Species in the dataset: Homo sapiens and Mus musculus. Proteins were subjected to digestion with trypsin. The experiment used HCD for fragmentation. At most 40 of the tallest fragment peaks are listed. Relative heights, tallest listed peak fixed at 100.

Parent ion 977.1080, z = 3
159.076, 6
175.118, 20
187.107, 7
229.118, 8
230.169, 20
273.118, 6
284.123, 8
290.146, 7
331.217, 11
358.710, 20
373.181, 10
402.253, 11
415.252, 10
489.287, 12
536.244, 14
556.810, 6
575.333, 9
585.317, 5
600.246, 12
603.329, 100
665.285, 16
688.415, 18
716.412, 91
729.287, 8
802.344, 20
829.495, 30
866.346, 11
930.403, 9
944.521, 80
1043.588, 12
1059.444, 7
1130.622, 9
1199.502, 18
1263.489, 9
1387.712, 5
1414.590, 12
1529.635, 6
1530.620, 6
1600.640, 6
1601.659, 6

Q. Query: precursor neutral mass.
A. 2928.302 Da, obtained as 3 × (m/z − 1.00728).

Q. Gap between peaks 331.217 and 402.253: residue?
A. The spacing comes out at 71.036. That corresponds to alanine (A), residue mass 71.037.

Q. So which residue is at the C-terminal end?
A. Arginine, written R.

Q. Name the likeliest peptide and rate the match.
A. (+229.16)-TASNIIDVSAADSQGM(+15.99)EQHEYM(+15.99)DR
Confidence: 0.99
Next best: none close

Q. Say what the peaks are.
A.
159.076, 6 [int. AS]
175.118, 20 [y1]
187.107, 7 [int. VS]
229.118, 8 [int. ID]
230.169, 20 [tag ion]
273.118, 6 [y2-17]
284.123, 8 [?]
290.146, 7 [y2]
331.217, 11 [b1]
358.710, 20 [?]
373.181, 10 [y3-64]
402.253, 11 [b2]
415.252, 10 [?]
489.287, 12 [b3]
536.244, 14 [y4-64]
556.810, 6 [?]
575.333, 9 [a4]
585.317, 5 [b4-18]
600.246, 12 [y4]
603.329, 100 [b4]
665.285, 16 [y5-64]
688.415, 18 [a5]
716.412, 91 [b5]
729.287, 8 [y5]
802.344, 20 [y6-64]
829.495, 30 [b6]
866.346, 11 [y6]
930.403, 9 [y7-64]
944.521, 80 [b7]
1043.588, 12 [b8]
1059.444, 7 [y8-64]
1130.622, 9 [b9]
1199.502, 18 [?]
1263.489, 9 [?]
1387.712, 5 [b12]
1414.590, 12 [?]
1529.635, 6 [?]
1530.620, 6 [?]
1600.640, 6 [?]
1601.659, 6 [?]